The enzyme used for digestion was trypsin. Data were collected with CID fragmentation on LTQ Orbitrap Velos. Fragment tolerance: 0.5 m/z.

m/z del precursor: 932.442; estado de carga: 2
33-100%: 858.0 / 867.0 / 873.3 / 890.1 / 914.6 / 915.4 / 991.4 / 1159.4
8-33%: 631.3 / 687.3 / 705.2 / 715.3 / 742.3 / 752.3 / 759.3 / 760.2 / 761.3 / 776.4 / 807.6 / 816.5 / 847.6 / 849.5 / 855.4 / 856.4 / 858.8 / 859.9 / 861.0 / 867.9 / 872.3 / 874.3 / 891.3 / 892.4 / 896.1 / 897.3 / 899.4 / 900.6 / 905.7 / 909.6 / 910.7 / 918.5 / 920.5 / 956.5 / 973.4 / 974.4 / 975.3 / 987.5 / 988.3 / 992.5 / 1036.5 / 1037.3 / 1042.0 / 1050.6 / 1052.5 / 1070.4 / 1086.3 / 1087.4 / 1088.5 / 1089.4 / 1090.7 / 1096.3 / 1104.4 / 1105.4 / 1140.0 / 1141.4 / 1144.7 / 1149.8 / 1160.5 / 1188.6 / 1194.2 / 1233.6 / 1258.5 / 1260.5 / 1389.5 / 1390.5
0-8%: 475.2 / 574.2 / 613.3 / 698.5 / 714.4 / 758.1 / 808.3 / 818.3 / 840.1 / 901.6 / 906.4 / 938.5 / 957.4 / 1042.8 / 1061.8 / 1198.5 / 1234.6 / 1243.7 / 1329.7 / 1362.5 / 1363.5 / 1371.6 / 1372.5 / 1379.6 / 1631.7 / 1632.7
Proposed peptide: TTGELEELTNATENQTL - 99%
Mods: none | Elemental formula: C76H126N20O34 | Neutral mass: 1862.869 Da
Fragment matches: 475.2 -> y4; 613.3 -> b6-H2O; 631.3 -> b6; 705.2 -> y6; 742.3 -> b7-H2O; 760.2 -> b7; 761.3 -> b7 iso1; 776.4 -> y7; 855.4 -> b8-H2O; 856.4 -> b8-H2O iso1; 872.3 -> y8-H2O; 873.3 -> b8; 874.3 -> b8 iso1; 890.1 -> y8; 891.3 -> y8 iso1; 974.4 -> b9; 975.3 -> b9 iso1; 991.4 -> y9; 992.5 -> y9 iso1; 1070.4 -> b10-H2O; 1088.5 -> b10; 1089.4 -> b10 iso1; 1104.4 -> y10; 1105.4 -> y10 iso1; 1141.4 -> b11-H2O; 1159.4 -> b11; 1160.5 -> b11 iso1; 1260.5 -> b12; 1362.5 -> y12; 1371.6 -> b13-H2O; 1389.5 -> b13; 1390.5 -> b13 iso1; 1631.7 -> b15; 1632.7 -> b15 iso1